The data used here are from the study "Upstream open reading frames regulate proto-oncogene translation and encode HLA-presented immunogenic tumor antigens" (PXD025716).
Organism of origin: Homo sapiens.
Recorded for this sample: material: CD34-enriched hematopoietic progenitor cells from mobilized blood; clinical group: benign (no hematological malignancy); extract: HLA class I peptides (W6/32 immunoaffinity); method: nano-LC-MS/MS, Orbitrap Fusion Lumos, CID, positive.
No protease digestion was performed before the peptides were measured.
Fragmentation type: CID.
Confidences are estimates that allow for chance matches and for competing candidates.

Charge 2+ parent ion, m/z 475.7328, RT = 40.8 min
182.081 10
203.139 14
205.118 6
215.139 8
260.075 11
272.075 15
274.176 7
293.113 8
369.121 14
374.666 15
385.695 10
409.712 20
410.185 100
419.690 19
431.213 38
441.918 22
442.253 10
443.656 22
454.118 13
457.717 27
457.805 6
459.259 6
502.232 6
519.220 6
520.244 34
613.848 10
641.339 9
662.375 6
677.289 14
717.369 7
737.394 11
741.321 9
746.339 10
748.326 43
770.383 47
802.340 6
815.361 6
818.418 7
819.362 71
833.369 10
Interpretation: FQNESAAAL 99%
Modified residues: none | Elemental formula: C41H63N11O15 | Calculated mass: 949.4505 Da | Bond coverage: 4 of 8
Annotated peaks:
y2+ 203.139
y3+ 274.176
b4+ 519.220
b6+ 677.289
b7+ 748.326
b8+ 819.362
b8-NH3+ 802.340